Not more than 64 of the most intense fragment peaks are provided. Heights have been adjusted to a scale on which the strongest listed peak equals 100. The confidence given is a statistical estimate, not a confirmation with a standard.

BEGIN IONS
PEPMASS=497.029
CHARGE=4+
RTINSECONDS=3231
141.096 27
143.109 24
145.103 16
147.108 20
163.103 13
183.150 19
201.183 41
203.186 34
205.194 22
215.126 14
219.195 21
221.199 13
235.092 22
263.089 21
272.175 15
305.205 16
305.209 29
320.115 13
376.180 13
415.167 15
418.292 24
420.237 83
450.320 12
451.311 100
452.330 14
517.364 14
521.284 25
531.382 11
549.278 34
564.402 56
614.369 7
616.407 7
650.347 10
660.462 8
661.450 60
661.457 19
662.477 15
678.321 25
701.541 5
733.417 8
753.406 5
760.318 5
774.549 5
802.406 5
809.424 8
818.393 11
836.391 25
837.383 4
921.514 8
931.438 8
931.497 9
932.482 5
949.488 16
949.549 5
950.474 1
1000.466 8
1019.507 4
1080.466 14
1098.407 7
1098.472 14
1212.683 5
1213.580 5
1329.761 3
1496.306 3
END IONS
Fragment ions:
| m/z | ion |
|---|---|
| 451.311 | y1 |
| 564.402 | y2 |
| 661.457 | y3 |
| 774.549 | y4 |
| 420.237 | b1 |
| 549.278 | b2 |
| 678.321 | b3 |
| 836.391 | b5 |
| 949.488 | b6 |
| 1098.472 | b7 |
| 818.393 | b5-H2O |
| 1080.466 | b7-H2O |
| 521.284 | a2 |
| 305.209 | tag ion |
What it could be:
1. (+304.21)-DEETGLC(+45.99)LLPLK(+304.21) (0.99)
Bond coverage: 10 of 11 | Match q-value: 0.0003 | Observed mass: 1984.087 Da | Stretches of unproven order: T4-G5

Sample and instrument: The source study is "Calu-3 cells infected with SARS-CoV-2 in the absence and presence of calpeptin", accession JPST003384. organism=Homo sapiens. The sample: strain: Calu-3; material: cells. The protease used was trypsin. Measurements were performed with TripleTOF 5600 as the instrument.